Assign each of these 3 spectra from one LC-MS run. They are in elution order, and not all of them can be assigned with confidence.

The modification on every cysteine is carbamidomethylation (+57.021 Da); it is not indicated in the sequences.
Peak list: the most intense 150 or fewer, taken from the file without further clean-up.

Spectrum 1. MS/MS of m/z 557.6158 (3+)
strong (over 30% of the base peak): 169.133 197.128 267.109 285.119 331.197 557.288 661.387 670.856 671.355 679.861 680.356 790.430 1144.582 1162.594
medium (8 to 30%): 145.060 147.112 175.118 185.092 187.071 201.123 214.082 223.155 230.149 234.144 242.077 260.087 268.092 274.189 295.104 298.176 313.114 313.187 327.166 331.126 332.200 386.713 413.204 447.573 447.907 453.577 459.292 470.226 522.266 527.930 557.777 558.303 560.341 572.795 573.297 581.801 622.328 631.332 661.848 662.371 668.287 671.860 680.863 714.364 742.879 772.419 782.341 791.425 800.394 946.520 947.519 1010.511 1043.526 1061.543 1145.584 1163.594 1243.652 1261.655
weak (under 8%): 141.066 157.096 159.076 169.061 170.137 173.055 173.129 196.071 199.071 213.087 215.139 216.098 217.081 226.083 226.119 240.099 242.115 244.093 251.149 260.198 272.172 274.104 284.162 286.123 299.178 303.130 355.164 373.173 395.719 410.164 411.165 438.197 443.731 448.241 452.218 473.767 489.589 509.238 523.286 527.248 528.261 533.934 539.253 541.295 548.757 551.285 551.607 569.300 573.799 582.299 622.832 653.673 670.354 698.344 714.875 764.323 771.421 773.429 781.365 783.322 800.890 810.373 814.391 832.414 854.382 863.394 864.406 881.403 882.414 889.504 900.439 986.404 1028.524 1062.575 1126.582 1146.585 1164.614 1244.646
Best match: none found

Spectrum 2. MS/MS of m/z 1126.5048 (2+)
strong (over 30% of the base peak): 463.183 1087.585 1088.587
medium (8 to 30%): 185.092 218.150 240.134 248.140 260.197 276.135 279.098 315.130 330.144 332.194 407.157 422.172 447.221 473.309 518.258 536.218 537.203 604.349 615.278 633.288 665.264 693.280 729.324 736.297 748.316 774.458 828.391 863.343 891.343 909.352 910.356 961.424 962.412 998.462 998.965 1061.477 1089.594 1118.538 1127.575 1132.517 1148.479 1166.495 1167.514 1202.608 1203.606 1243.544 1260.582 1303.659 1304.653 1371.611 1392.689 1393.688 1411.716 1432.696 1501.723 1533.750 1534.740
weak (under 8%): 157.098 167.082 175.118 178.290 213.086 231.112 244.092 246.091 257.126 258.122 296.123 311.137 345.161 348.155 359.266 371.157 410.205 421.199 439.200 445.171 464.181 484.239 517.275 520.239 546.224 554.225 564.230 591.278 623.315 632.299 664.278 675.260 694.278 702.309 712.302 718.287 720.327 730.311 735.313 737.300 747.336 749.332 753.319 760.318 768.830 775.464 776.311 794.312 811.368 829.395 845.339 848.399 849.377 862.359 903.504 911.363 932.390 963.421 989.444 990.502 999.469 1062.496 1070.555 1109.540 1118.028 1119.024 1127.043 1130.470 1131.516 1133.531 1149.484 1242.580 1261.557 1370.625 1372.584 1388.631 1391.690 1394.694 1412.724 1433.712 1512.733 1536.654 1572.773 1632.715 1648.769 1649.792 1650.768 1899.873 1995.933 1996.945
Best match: unknown

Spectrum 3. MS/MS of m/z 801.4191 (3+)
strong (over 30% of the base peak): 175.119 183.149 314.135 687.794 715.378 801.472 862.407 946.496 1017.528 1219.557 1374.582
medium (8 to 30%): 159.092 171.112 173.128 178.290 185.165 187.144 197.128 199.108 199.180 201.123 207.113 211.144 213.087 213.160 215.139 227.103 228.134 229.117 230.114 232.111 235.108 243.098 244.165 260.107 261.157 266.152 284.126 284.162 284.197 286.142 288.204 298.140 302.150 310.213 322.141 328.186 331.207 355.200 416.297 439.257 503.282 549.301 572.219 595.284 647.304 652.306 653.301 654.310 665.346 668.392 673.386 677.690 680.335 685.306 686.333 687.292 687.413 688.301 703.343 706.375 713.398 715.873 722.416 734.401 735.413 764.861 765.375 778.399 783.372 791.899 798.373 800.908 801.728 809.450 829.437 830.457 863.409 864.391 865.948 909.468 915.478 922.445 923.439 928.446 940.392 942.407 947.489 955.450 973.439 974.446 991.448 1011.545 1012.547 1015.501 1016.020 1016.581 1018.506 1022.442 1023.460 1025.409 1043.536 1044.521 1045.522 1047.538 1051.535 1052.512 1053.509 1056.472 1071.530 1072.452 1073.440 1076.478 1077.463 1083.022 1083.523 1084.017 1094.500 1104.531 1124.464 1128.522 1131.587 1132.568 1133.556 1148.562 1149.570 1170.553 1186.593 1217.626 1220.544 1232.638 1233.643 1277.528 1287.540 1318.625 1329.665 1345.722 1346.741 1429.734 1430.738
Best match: ITSAPDTEEILTDSEIKLDGVR, probability 0.99
Modified residues: none | Precursor error: +5.4 ppm | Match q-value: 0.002 | Protein match: Translin-associated protein X (TSNAX, A0A6J2CNA9)
Explained peaks:
175.119 → y1
1232.638 → y11
1345.722 → y12
1015.501 → y18 2+
1233.643 → y11 iso1
215.139 → b2
1131.587 → y10
187.144 → a2
922.445 → b17 2+
1016.581 → y9
687.413 → y6
331.207 → y3
197.128 → b2-H2O
284.162 → b3-H2O
686.333 → b7
355.200 → b4-H2O
909.468 → y16 2+

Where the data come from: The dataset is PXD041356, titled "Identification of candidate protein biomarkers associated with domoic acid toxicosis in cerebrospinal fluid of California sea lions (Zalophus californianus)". The sample was prepared from Zalophus californianus. The sample: material: cerebrospinal fluid; setting: stranded animals in rehabilitation, collected post-mortem. Peptides were generated by digestion with trypsin. Instrument = Orbitrap Fusion Lumos.